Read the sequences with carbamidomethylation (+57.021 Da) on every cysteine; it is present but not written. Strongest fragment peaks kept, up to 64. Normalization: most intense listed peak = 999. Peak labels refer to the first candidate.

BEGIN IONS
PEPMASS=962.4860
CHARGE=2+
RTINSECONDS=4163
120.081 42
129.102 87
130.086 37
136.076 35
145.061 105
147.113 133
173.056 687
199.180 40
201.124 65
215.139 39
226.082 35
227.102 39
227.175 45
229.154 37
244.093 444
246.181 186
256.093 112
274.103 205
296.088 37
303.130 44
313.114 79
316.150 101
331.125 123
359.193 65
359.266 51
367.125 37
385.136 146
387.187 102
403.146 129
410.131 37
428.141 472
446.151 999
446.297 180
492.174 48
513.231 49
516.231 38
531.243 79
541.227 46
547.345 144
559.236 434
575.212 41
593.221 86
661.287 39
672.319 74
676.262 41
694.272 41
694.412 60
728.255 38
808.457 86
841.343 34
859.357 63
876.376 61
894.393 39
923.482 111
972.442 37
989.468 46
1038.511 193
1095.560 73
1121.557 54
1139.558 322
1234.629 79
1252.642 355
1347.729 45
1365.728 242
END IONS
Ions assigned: y1 +K at 147.113; y2 +V at 246.181; y3 +I at 359.266; y4 +S at 446.297; y5 +T at 547.345; y6 +F at 694.412; y7 +N at 808.457; y8 +D at 923.482; y9 +D at 1038.511; y10 +T at 1139.558; y11 +L at 1252.642; y12 +I at 1365.728; b1 +(carb)-E at 173.056; b2 +A at 244.093; b3 +S at 331.125; b4 +D at 446.151; b5 +I at 559.236; b6 +I at 672.319; y1-H2O at 129.102; y1-NH3 at 130.086; y2-NH3 at 229.154; y10-H2O at 1121.557; y11-H2O at 1234.629; b2-H2O at 226.082; b3-H2O at 313.114; b4-H2O at 428.141; b5-H2O at 541.227; a1 at 145.061; a3 at 303.130; a5 at 531.243; internal-II-CO at 199.180; internal-SI at 201.124; internal-LT at 215.139; internal-II at 227.175; internal-ASD-H2O at 256.093; internal-ASD at 274.103; internal-SDI at 316.150; internal-ASDI at 387.187; internal-DDNF at 492.174; imm. F at 120.081
Peptide matches:
1. (carb)-EASDIILTDDNFTSIVK, confident
Modified residues: carbamylation on the N-terminus | Precursor mass error: +5.3 ppm | Explained intensity: 84% | Bonds covered: 16 of 16 | Order taken from the database: none

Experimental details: Taxonomy: Homo sapiens. The sample: clinical group: histologically normal; time: adult; material: monocytes; extract: basic reversed-phase peptide fractionation; method: basic reversed-phase fractionation, LTQ Orbitrap Elite; fraction: 07. Digestion was done with trypsin. The spectra were recorded with HCD fragmentation.